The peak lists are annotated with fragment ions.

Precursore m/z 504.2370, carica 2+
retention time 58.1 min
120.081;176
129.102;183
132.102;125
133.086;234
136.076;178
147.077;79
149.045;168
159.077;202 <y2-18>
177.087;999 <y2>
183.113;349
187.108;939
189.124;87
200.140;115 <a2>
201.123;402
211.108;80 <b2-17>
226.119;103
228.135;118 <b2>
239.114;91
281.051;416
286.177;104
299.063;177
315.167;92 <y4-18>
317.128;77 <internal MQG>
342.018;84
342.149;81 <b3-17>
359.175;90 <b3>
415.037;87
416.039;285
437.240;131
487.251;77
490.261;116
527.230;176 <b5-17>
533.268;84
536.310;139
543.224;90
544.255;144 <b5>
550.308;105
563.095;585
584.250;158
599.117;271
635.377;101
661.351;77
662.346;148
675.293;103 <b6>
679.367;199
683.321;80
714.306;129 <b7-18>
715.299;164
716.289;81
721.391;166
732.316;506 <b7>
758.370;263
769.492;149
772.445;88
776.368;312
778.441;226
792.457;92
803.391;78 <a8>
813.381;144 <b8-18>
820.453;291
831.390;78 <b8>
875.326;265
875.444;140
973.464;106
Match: QVMQGMGVSA
How sure: 99%
Formula: C40H70N12O14S2
Mass error: +1.8 ppm
Bond coverage: 6 of 9
Taxon: Homo sapiens
Observed mass: 1006.459 Da
Residues whose order the peaks leave open: Q1-V2, Q4-G5, S9-A10

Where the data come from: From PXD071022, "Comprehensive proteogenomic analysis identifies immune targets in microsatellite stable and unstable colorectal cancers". Source species: Homo sapiens. HLA class I immunopeptidomics of primary colorectal tumours was combined with matched RNA-seq. The aim was to find tumour-associated and aberrantly expressed tumour-specific antigens, and to test whether microsatellite-stable tumours are antigen poor compared with microsatellite-unstable ones. Each tumour gave one immunoprecipitation, injected twice. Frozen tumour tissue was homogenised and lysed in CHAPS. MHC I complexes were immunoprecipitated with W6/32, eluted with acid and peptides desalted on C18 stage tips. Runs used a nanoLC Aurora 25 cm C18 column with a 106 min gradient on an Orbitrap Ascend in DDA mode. Experimental condition: material: primary tumor tissue (colon); clinical group: colorectal adenocarcinoma; extract: HLA class I peptides (W6/32 immunoprecipitation). The analysis was done without digesting the sample with a protease. Mass spectrometer: Orbitrap Ascend.